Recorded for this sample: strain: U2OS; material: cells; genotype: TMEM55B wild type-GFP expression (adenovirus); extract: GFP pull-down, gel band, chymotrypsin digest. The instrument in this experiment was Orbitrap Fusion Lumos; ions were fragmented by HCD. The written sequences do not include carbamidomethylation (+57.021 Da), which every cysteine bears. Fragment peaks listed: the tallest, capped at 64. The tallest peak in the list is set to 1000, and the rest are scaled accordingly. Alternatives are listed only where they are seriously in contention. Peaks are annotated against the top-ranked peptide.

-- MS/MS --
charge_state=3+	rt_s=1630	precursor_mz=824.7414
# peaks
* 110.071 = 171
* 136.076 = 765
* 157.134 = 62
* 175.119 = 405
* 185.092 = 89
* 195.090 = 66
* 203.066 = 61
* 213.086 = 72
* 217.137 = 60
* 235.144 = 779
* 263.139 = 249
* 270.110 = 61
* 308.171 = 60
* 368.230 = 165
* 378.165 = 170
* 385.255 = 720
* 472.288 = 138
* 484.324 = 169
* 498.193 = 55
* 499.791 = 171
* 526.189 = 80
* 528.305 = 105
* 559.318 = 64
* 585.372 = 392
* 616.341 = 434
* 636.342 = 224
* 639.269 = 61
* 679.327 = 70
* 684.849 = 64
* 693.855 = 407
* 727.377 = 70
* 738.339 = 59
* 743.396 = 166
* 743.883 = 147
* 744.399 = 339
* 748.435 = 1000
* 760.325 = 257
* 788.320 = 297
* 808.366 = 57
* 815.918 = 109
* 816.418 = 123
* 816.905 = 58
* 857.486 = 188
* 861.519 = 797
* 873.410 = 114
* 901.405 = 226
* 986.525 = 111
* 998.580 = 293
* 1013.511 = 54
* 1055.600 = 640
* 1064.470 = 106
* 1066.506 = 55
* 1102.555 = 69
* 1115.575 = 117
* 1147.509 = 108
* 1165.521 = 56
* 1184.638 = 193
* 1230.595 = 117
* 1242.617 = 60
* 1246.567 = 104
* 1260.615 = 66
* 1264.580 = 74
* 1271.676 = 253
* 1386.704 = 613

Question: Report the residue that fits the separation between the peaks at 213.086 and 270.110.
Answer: It works out to 57.024, which fits glycine (G) (residue mass 57.021).

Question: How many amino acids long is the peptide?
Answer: Its length is 24 residues.

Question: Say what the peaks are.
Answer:
m/z 175.119: y(1) +R
m/z 472.288: y(4) +PLS
m/z 559.318: y(5) +S
m/z 616.341: y(6) +G
m/z 744.399: y(7) +Q
m/z 857.486: y(8) +L
m/z 986.525: y(9) +E
m/z 1115.575: y(10) +E
m/z 1230.595: y(11) +D
m/z 213.086: b(2) +DP
m/z 270.110: b(3) +G
m/z 1013.511: b(11)
m/z 1242.617: b(13) +TQ
m/z 679.327: b(14)^2 +D
m/z 808.366: b(16)^2 +EE
m/z 727.377: y(7)-NH3
m/z 185.092: a(2)

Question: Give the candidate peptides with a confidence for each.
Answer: DPGPPRPPAGATQDEELQGSPLSR
Probability: 99%
Not ruled out: none in contention
Probably mixed in: YVDSEGHLYTVPIR, charge 2, m/z 824.92; its peaks: b(2) 263.139, b(3) 378.165, y(3) 385.255, y(4) 484.324, y(5) 585.372, y(6) 748.435, b(7) 788.320, y(7) 861.519, b(8) 901.405, y(8) 998.580, y(9) 1055.600, b(9) 1064.470, b(10) 1165.521, y(10) 1184.638, b(11) 1264.580, y(11) 1271.676, y(12) 1386.704